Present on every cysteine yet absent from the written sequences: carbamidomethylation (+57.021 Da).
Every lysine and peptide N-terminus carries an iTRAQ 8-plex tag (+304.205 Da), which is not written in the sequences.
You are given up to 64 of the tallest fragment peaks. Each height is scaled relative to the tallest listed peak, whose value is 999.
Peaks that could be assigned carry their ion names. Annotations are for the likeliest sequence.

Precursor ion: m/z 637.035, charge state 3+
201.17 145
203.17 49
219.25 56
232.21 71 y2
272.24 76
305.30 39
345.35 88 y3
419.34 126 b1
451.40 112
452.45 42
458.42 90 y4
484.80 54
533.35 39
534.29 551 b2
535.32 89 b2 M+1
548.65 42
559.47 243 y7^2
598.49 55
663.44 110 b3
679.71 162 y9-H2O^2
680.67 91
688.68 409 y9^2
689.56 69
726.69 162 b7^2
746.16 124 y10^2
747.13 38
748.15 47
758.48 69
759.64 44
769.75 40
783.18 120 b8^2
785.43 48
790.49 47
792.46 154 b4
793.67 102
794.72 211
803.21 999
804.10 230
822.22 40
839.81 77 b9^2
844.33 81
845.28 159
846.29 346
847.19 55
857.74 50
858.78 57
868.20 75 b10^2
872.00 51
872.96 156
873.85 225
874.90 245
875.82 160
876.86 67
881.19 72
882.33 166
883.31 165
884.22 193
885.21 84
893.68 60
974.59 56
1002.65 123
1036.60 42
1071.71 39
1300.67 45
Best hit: NDEELNKLLGR (prob. 99%)
Molecular formula: C68[13C]14H141N23[15N]2O26; Share of listed intensity explained: 33%; Cleavages seen: 8 of 10; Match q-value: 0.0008; Residues the ladder does not order: L5-K7

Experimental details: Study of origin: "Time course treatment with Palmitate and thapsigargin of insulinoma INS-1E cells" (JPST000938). The sample is from Rattus rattus. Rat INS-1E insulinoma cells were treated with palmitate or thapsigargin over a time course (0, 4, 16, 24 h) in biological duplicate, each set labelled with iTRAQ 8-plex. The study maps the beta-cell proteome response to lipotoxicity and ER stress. Recorded for this sample: material: INS-1E insulinoma cells; strain: INS-1E. Digest: trypsin. Precursors were fragmented using CID; instrument: LTQ Orbitrap Velos. Fragment masses are of low resolution, good to about 0.5 m/z.